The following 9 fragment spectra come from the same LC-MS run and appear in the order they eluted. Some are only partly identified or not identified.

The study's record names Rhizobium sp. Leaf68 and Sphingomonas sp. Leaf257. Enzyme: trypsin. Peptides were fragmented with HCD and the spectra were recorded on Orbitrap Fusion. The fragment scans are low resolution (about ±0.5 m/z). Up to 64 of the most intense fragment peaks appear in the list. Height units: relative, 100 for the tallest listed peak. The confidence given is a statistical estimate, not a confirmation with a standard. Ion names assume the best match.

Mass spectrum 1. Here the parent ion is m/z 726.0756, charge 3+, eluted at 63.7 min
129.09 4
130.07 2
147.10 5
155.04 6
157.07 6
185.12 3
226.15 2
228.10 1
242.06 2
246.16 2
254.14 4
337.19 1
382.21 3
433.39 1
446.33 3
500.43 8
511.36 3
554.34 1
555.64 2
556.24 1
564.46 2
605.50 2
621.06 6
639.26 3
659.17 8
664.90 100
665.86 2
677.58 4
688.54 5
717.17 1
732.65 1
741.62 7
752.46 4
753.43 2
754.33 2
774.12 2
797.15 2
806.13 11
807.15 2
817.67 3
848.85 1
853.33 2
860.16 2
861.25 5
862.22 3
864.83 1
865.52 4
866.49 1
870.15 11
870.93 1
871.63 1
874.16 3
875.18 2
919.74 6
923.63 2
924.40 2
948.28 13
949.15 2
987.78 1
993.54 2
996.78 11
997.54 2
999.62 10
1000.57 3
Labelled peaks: none
Interpretation: no peptide assigned

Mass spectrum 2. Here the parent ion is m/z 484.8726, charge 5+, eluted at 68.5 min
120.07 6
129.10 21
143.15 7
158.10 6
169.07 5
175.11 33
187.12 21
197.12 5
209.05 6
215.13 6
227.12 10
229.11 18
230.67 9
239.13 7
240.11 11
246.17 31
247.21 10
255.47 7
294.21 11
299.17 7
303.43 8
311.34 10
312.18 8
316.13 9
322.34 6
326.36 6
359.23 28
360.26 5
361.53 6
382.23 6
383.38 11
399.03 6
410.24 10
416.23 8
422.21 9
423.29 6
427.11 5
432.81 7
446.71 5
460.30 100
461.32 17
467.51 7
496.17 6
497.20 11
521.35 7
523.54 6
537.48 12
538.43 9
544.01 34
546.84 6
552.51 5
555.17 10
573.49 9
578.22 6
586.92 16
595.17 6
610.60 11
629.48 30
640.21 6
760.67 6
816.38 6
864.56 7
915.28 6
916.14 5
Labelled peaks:
* 175.11 = y1 +R
* 246.17 = y2 +A
* 359.23 = y3 +L
* 460.30 = y4 +T
* 230.67 = y4++
* 573.49 = y5 +I
* 129.10 = b2++ +QK
* 555.17 = b5 +AVQ
* 158.10 = y1-NH3
* 239.13 = b2-H2O
* 240.11 = b2-NH3
* 410.24 = b4-NH3
* 229.11 = a2 or y2-NH3
* 360.26 = y3 iso1
* 461.32 = y4 iso1
Interpretation: QKAVQIDAEKLHGIDEAITLAR at M+1
Chance of being right: 90%
Theoretical neutral mass: 2418.3231 Da
Intensity explained: 42%
Residues the ladder does not order: Q1-K2, A3-Q5, I6-A17

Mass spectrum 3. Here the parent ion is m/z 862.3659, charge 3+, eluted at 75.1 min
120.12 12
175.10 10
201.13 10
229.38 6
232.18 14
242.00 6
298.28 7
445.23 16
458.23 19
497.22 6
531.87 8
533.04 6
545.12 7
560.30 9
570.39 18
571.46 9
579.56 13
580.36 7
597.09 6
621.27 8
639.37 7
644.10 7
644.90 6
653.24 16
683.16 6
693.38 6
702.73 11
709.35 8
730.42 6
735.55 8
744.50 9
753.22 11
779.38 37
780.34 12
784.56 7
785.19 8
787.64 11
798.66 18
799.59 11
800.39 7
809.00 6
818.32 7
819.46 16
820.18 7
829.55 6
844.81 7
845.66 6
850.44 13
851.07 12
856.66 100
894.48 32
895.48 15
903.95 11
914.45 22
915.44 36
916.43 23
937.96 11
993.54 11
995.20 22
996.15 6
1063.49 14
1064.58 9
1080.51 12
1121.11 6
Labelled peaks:
* 175.10 = y1 +R
* 232.18 = y2 +G
* 458.23 = y4 +PE
* 621.27 = y5 +Y
* 779.38 = y7 +GT
* 894.48 = y8 +D
* 993.54 = y9 +V
* 1080.51 = y10 +S
* 937.96 = y16++
* 995.20 = y17++ +N
* 709.35 = y18+++ +H
* 1121.11 = y19++ +D
* 819.46 = y21+++ +SQ
* 597.09 = b5
* 653.24 = b10++
* 702.73 = b11++ +V
* 753.22 = b12++ +T
* 903.95 = b15++ +SVD
* 744.50 = b12-H2O++
* 1063.49 = y18++ or y10-NH3
* 120.12 = immonium F
* 780.34 = y7 iso1
* 895.48 = y8 iso1
Interpretation: ESQDHNYDFFVTSVDGTYPEGR with a sodium ion in place of a proton (+21.982 Da) (unlocalised)
Chance of being right: 90%

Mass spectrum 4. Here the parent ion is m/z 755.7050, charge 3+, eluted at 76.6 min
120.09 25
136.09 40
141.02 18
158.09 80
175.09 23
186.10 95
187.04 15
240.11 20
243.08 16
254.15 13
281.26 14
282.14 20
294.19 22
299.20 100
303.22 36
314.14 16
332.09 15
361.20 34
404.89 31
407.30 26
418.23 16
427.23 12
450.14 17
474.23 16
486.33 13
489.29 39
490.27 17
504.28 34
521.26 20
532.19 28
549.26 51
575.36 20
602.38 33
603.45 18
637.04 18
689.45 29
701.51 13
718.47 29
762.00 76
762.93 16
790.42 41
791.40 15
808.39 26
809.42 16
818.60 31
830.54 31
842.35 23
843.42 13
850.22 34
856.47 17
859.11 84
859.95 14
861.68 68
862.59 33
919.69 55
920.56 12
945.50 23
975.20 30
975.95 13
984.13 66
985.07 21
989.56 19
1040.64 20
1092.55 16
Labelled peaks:
* 303.22 = y2 +RK
* 602.38 = y5 +VAD[+14.0157]
* 701.51 = y6 +V
* 830.54 = y7 +E
* 945.50 = y8 +D
* 1092.55 = y9 +F
* 762.00 = y14++
* 818.60 = y15++ +L
* 919.69 = y17++ +DS
* 984.13 = y18++ +E
* 1040.64 = y19++ +I
* 186.10 = b2 +NA
* 299.20 = b3 +I
* 486.33 = y4-NH3
* 281.26 = b3-H2O
* 282.14 = b3-NH3
* 158.09 = a2
* 718.47 = b14++ or y13++
* 120.09 = immonium F
* 603.45 = y5 iso1
Interpretation: NAIEDSLSGNATFDEVVAD[+14.0157]RK
Chance of being right: 40%
Other contenders: NAIEDSLSGNATFDE[+14.0157]VVADRK (prob. 20%); something else (prob. 40%)
Positional isomers that this scan does not fully resolve.

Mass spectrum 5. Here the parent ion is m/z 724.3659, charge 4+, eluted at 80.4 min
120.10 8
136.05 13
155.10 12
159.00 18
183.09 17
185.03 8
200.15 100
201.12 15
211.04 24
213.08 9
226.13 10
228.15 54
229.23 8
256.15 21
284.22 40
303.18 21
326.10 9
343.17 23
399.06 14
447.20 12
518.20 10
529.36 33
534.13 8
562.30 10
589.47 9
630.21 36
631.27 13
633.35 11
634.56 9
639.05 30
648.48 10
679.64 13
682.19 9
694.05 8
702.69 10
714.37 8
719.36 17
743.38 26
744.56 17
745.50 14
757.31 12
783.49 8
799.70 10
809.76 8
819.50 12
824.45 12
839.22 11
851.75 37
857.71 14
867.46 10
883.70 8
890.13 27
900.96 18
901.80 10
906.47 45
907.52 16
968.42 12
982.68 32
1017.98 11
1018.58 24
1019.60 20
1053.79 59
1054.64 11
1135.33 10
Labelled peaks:
* 303.18 = y2 +QR
* 529.36 = y4 +PE
* 630.21 = y5 +T
* 743.38 = y6 +L
* 906.47 = y7 +Y
* 1019.60 = y8 +L
* 639.05 = y10++ +EK
* 857.71 = y14++
* 900.96 = y15++ +S
* 982.68 = y16++ +Y
* 1017.98 = y17++ +A
* 1053.79 = y18++ +A
* 1135.33 = y19++ +Y
* 757.31 = y19+++
* 851.75 = y21+++ +PW
* 228.15 = b2 +NL
* 343.17 = b3 +D
* 809.76 = b14++
* 326.10 = b3-NH3
* 200.15 = a2
* 136.05 = immonium Y
* 159.00 = immonium W
* 631.27 = y5 iso1
* 907.52 = y7 iso1
Interpretation: NLDPWYAAYSPKPN[+0.9840]EKLYLTPEQR
Chance of being right: 90%
Theoretical neutral mass: 2893.4287 Da
Intensity explained: 56%
Residues the ladder does not order: N1-L2, P4-W5, P11-N14, E15-K16, P21-E22, Q23-R24

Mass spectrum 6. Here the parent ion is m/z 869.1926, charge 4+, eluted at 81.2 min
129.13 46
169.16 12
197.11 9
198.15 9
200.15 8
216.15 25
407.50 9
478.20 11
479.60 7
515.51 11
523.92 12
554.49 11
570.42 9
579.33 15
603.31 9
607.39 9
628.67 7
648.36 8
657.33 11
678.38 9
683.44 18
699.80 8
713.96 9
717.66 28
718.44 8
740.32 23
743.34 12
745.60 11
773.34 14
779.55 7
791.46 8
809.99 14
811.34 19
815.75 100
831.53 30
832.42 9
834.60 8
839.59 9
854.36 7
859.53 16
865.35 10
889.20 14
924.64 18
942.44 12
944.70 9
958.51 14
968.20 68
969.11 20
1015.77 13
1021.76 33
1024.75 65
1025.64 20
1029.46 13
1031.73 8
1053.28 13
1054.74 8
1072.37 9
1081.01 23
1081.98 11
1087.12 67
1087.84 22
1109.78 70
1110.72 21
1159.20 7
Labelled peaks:
* 478.20 = y4
* 607.39 = y5 +E
* 678.38 = y6 +A
* 791.46 = y7 +I
* 745.60 = y13++
* 924.64 = y17++
* 968.20 = y18++ +S
* 1024.75 = y19++ +I
* 1109.78 = y21++ +GI
* 740.32 = y21+++
* 1159.20 = y22++ +V
* 815.75 = y23+++ +Q
* 839.59 = y24+++ +A
* 944.70 = y27+++ +SEV
* 1021.76 = y30+++ +SGS
* 1054.74 = y31+++ +V
* 1087.12 = y32+++ +P
* 216.15 = b2 +SK
* 859.53 = b9
* 958.51 = b10 +V
* 479.60 = b10++
* 1029.46 = b11 +A
* 515.51 = b11++
* 579.33 = b12++ +Q
* 628.67 = b13++ +V
* 657.33 = b14++ +G
* 713.96 = b15++ +I
* 129.13 = y1-H2O
* 1031.73 = y9-NH3
* 198.15 = b2-H2O
* 773.34 = y22+++ or y7-H2O
* 831.53 = y15++ or a9
* 1081.01 = y20++ or y32-H2O+++
Interpretation: SKPVSGSSEVAQVGIISAN[+0.9840]GDREVGEKIAEAMEK
Chance of being right: 90%
Theoretical neutral mass: 3472.7355 Da
Intensity explained: 67%
Residues the ladder does not order: S1-K2, S5-S7, S8-E9, A18-D21, R22-K27, A31-K34

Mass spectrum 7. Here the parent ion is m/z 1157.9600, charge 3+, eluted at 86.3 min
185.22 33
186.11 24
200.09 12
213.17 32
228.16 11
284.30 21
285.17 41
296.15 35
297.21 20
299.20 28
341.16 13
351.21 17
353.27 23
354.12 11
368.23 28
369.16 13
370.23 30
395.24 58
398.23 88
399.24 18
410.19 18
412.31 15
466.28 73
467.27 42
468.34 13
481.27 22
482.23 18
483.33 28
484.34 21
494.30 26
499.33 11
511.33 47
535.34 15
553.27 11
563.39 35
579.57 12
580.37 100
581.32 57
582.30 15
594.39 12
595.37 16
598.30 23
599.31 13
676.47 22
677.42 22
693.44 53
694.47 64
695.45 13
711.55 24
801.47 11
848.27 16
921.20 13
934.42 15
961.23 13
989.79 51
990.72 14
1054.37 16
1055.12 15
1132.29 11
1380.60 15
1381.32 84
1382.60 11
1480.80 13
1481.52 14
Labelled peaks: none
Interpretation: no peptide assigned

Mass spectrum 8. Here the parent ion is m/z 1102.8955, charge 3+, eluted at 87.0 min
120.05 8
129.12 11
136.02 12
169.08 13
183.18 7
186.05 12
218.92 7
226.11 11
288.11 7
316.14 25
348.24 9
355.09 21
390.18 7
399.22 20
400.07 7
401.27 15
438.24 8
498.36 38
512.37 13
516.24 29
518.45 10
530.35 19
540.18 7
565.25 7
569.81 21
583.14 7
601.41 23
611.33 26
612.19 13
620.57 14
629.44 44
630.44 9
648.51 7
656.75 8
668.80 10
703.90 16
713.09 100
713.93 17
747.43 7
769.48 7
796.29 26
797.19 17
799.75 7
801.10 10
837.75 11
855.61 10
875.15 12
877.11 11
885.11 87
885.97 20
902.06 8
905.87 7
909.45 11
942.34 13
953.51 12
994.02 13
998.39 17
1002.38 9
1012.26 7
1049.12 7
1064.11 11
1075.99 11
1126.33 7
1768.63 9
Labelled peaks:
* 518.45 = y4
* 998.39 = y8
* 801.10 = y14++
* 1768.63 = y16 +PA
* 885.11 = y16++
* 530.35 = b5
* 629.44 = b6 +V
* 953.51 = b9 +PVQ
* 620.57 = b12++ +QGT
* 713.09 = b14++ +NA
* 769.48 = b15++ +L
* 129.12 = y1-H2O
* 316.14 = y2-NH3
* 512.37 = b5-H2O
* 611.33 = b6-H2O
* 183.18 = a2
* 401.27 = a4
* 120.05 = immonium F
* 136.02 = immonium Y
* 612.19 = b6-H2O iso1
* 630.44 = b6 iso1
Interpretation: LPAFTVPVQQGTNALPAGETISDTSYEGKWK at M+1
Chance of being right: 40%
Other contenders: LPAFTVPVQQGTNALPAGETLSDTSYEGKWK at M+1 (prob. 20%); something else (prob. 40%)
Mass alone cannot separate the I and L versions.

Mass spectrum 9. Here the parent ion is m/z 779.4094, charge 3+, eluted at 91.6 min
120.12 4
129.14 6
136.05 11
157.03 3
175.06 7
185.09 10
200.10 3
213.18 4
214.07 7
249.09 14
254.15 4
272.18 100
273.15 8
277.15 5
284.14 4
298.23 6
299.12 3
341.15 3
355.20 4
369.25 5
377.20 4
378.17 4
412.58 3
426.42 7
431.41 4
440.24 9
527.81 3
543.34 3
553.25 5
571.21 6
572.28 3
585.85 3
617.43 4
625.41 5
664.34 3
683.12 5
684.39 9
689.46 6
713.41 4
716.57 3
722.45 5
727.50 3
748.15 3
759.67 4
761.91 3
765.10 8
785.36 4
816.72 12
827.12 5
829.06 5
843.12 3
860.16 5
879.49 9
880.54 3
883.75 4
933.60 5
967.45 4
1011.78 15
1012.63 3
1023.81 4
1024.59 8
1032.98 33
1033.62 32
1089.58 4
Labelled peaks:
* 175.06 = y1 +R
* 272.18 = y2 +P
* 543.34 = y4 +RD
* 827.12 = y16++
* 200.10 = b2 +[+43.0058]-GV
* 571.21 = b5 +FSH
* 684.39 = b6 +L
* 785.36 = b7 +T
* 1032.98 = b20++
* 254.15 = y2-H2O
* 879.49 = y8-H2O
* 553.25 = b5-H2O
* 120.12 = immonium F
Interpretation: [+43.0058]-GVFSHLTGPSNELGAALVRDPR
Chance of being right: 35%
Other contenders: something else (prob. 65%)